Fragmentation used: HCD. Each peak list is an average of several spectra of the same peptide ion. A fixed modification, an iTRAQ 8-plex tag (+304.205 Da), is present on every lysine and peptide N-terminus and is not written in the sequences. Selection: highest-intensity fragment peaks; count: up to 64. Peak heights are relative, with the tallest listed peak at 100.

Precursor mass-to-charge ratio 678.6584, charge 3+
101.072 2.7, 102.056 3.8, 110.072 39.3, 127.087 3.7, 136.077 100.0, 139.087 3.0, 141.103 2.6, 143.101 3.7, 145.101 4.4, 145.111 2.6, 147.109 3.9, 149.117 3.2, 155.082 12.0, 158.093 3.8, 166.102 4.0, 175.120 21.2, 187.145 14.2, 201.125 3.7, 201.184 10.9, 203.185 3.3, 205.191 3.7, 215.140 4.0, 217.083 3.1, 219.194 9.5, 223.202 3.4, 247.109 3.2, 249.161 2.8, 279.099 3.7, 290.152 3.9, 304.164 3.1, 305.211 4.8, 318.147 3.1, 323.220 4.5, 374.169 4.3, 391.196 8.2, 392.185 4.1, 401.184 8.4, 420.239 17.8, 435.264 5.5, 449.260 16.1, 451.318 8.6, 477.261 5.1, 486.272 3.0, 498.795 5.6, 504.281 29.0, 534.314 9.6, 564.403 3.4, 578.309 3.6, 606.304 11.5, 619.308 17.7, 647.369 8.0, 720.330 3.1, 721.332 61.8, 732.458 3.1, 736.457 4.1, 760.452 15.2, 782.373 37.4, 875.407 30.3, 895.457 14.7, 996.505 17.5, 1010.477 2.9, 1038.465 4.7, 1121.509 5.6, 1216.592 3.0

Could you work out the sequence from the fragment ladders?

The uncharged mass of the precursor at m/z 678.6584 (3+) is 2032.953 Da.

y ladder from the C-terminus, baseline water + proton = 19.018:
y1 175.120: +156.102 = R
y2 304.164: +129.044 = E
y3 391.196: +87.032 = S
y4 504.281: +113.085 = L/I
y5 619.308: +115.027 = D
y6 782.373: +163.065 = Y
y7 895.457: +113.084 = L/I
y8 996.505: +101.048 = T
y10 1216.592: +220.087 = a gap (could be G + Y, in either order)
Remaining mass between the last y ion and MH+: 817.37 = an open gap

b series, reading in from the N-terminus, initial value a proton (1.007):
b1 420.239: +419.232 = D with the terminal +304.21
b2 477.261: +57.022 = G
b3 606.304: +129.043 = E
b4 721.332: +115.028 = D
b6 875.407: +154.075 = a gap (could be G + P, in either order)
b7 1038.465: +163.058 = Y

Given the precursor mass, the b ion at 721.332 and the y ion at 1216.592 break bonds that are 97.04 apart: P
Given the precursor mass, the b ion at 875.407 and the y ion at 1216.592 break bonds that are 57.03 apart: G

For the matched peptide, DGEDPGYTLYDLSER, the calculated mass is 2032.953 Da. Note that the steps do not separate L from I.

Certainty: very strong
Matched peaks: immonium E at 102.056, int. PG-CO at 127.087, immonium Y at 136.077, int. PG at 155.082, y1-NH3 at 158.093, y1 at 175.120, int. TL-CO at 187.145, int. LS at 201.125, int. TL at 215.140, int. SE at 217.083, int. YD at 279.099, y2 at 304.164, whole tag at 305.211, int. PGY at 318.147, y3-NH3 at 374.169, y3 at 391.196, int. LYD at 392.185, b1 at 420.239, b2 at 477.261, y4-H2O at 486.272, y4 at 504.281, a3 at 578.309, b3 at 606.304, y5 at 619.308, b4 at 721.332, y6 at 782.373, b6 at 875.407, y7 at 895.457, y8 at 996.505, a7 at 1010.477, b7 at 1038.465, b8-H2O at 1121.509, y10 at 1216.592